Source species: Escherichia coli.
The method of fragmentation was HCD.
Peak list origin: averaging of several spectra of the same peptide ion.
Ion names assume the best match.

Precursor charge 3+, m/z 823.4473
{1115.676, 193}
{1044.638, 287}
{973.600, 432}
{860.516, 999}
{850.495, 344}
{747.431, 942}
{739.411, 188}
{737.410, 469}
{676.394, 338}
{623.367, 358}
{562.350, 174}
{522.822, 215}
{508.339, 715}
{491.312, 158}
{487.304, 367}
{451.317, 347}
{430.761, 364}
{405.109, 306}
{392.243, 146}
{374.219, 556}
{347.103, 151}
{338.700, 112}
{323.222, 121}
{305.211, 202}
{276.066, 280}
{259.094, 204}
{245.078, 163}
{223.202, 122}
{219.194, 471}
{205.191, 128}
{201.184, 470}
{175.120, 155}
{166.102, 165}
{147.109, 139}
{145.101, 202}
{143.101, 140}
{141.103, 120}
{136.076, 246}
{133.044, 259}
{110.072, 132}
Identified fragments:
133.044  imm. C(cam)
245.078  DE internal
276.066  C(+57.02)D internal
305.211  intact tag
347.103  AC(+57.02)D internal
392.243  b1
405.109  C(+57.02)DE internal
451.317  y1
491.312  b2
508.339  y2
562.350  b3
623.367  y3
676.394  b4
737.410  y4
747.431  b5
850.495  y5
860.516  b6
973.600  b7
1044.638  b8
1115.676  b9
Sequence: (+304.21)-SVANAIIAAC(+57.02)DEVLNN(+0.98)GK(+304.21)
Assignment confidence: confident, 99%
Chemical formula: C91[13C]14H178N28[15N]2O35S
Bonds covered: 14 of 17
Source protein: Aspartate ammonia-lyase (aspA, P0AC38)
Position in protein: 71-88